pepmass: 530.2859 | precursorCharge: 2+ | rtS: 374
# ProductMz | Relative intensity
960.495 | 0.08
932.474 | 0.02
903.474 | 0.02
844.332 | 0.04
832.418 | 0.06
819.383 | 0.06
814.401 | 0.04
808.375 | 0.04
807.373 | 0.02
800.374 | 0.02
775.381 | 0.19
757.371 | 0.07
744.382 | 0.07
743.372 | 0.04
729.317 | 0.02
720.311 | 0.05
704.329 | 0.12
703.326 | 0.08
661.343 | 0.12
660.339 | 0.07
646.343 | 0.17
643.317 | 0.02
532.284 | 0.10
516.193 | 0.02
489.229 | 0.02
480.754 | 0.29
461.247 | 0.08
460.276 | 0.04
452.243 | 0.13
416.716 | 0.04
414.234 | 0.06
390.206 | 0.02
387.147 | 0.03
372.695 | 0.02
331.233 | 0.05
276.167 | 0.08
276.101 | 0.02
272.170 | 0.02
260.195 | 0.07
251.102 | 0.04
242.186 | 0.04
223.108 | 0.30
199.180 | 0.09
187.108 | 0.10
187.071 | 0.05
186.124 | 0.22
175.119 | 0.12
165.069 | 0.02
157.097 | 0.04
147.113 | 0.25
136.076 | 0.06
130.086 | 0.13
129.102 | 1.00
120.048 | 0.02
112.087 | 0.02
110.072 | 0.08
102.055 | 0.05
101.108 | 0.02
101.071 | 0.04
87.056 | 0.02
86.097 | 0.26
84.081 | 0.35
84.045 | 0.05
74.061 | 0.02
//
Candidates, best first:
1. VGKEGEEALK | secure
Modified residues: none; Molecular formula: C45H78N12O17; Calculated monoisotopic mass: 1058.5608 Da; Precursor mass error: -3.3 ppm; Share of listed intensity explained: 62%; Bonds covered: 8 of 9; Organism: Myxococcus xanthus
Annotation: a2 = 129.102; imm K-17 = 84.081; y9^2+ = 480.754; imm L/I = 86.097; y1 = 147.113; internal GK = 186.124; y7 = 775.381; y6 = 646.343; y8^2+ = 452.243; y1-17 = 130.086; y9 = 960.495; y7-18 = 757.371; y2 = 260.195; b4 = 414.234; imm E = 102.055; imm E-18 = 84.045; y3 = 331.233; internal EG = 187.071; y2-18 = 242.186; y4 = 460.276; b2 = 157.097; imm K = 101.108; b8 = 800.374; y8 = 903.474
Probably mixed in: SYM[Oxidation]QAANTR/2 at m/z 529.24, with y1 = 175.119; b2 = 251.102; y2 = 276.167; y3 = 390.206; y4 = 461.247; y5 = 532.284; y6 = 660.339; y7 = 807.373

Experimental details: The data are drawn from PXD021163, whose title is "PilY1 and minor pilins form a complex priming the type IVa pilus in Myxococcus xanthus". organism=Myxococcus xanthus DK 1622. Sample conditions: strain: DK1622 derivative. The proteins were cleaved with trypsin. Run on Q Exactive.